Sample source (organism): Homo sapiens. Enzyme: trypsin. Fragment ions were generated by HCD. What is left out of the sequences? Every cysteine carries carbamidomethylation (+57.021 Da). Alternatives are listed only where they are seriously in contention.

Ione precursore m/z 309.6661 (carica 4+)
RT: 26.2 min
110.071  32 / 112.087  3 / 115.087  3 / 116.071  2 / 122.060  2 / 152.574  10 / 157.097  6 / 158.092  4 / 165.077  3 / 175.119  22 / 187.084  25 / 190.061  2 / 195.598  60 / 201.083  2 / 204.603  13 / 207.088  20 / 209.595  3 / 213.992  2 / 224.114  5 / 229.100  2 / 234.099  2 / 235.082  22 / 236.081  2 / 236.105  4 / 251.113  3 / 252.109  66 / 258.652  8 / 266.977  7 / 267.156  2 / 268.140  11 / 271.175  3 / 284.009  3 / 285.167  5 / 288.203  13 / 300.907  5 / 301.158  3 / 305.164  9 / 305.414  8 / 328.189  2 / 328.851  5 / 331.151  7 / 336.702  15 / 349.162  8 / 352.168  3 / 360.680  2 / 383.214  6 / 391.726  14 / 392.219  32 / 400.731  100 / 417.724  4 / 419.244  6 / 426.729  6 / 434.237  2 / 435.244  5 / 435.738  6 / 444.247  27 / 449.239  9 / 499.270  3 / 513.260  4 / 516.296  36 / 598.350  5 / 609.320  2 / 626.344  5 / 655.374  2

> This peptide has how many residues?
10 residues.

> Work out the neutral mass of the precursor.
1234.635 Da, from (m/z − 1.00728) × 4.

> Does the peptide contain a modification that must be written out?
No, none to report.

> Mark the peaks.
{"175.119": "y1", "288.203": "y2", "419.244": "y3", "516.296": "y4", "258.652": "y4 2+", "336.702": "y5 2+", "400.731": "y6 2+", "444.247": "y7 2+", "328.851": "y8 3+", "252.109": "b2", "349.162": "b3", "360.680": "b6 2+", "158.092": "y1-NH3", "271.175": "y2-NH3", "499.270": "y4-NH3", "655.374": "y5-NH3", "328.189": "y5-NH3 2+", "392.219": "y6-NH3 2+", "435.244": "y7-H2O 2+", "435.738": "y7-NH3 2+", "234.099": "b2-H2O", "235.082": "b2-NH3", "331.151": "b3-H2O", "209.595": "b4-H2O 2+", "352.168": "b6-NH3 2+", "224.114": "a2", "305.164": "p-H2O 4+", "229.100": "internal-PM", "285.167": "internal-QR", "513.260": "internal-QRPM", "110.071": "immonium H", "112.087": "immonium R-NH3", "305.414": "p-H2O 4+ M+1"}

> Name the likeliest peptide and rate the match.
HNPSQRPMLR
How sure: 0.99

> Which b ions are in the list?
b2, b3 and b6.

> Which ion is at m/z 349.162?
m/z 349.162, ion b3, the first 3 residues (HNP), charge 1+.

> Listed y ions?
y1, y2, y3, y4, y5, y6, y7 and y8.